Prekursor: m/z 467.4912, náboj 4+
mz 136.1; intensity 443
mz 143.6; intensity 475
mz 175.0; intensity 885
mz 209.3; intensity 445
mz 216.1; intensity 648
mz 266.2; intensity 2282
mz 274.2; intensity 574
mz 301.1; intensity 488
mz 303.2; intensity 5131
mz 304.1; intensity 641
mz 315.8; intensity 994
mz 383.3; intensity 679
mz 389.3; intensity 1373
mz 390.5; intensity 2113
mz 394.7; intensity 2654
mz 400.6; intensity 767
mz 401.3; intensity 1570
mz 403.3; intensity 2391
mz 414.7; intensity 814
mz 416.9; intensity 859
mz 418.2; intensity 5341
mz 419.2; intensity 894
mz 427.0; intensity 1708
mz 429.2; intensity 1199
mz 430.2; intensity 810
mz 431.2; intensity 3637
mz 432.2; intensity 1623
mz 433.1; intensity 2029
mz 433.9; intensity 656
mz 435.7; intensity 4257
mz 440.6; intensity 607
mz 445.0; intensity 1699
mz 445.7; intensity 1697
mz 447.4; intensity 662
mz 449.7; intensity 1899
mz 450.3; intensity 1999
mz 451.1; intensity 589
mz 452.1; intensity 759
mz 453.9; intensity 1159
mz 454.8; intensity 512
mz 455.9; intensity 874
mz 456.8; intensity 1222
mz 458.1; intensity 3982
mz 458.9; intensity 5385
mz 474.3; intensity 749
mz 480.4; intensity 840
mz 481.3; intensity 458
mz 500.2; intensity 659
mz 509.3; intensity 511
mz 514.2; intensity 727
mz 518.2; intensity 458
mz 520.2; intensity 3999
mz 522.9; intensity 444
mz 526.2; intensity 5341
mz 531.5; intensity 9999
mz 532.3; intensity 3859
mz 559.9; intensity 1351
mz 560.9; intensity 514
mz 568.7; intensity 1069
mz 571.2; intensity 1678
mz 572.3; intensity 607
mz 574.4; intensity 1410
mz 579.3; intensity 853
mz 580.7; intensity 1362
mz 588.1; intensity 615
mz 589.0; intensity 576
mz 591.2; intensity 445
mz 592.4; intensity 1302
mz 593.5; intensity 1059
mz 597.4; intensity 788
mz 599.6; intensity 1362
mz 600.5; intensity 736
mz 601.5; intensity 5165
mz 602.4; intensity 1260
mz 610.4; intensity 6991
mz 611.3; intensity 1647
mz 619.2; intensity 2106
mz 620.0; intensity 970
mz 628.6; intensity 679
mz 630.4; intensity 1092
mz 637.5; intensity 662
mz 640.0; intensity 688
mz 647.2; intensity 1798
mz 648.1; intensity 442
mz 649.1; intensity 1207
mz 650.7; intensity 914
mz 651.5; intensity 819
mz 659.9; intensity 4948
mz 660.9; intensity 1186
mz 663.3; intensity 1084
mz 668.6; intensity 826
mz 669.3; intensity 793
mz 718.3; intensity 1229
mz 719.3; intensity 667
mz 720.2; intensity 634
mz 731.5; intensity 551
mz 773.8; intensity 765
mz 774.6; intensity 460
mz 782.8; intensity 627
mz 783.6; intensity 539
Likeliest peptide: AGYHAAPHTETTVLDKR
Estimated confidence: 0.99
Modified residues: none
Chemical formula: C81H127N25O26
Monoisotopic mass: 1865.9384 Da
Backbone bonds with an ion: 13 of 16
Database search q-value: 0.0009
Source protein: Cation-transporting P-type ATPase B (ctpB, P9WPT9)
Measured neutral mass: 1865.936 Da
Residues the ladder does not order: A1-Y3, P7-H8
Assignments: immonium Y = 136.1, y1 = 175.0, b3-H2O = 274.2, y2 = 303.2, b8(2+) = 403.3, y7(2+) = 416.9, y3 = 418.2, y3 13C = 419.2, b4 = 429.2, b9(2+) = 453.9, b5 = 500.2, y14(3+) = 526.2, y4 = 531.5, y4 13C = 532.3, b11(2+) = 568.7, b6 = 571.2, b6 13C = 572.3, b12-H2O(2+) = 610.4, b12(2+) = 619.2, y5 = 630.4, y11(2+) = 649.1, b13-H2O(2+) = 659.9, y6 = 731.5

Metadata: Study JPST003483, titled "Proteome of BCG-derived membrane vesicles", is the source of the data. Taxon: Mycobacterium tuberculosis variant bovis BCG. Conditions of this sample: strain: BCG; material: membrane vesicles; extract: SDS-PAGE in-gel tryptic digest. Proteolytic enzyme: trypsin. Run on LTQ Orbitrap Velos Pro. Fragment masses are of low resolution, good to about 0.5 m/z.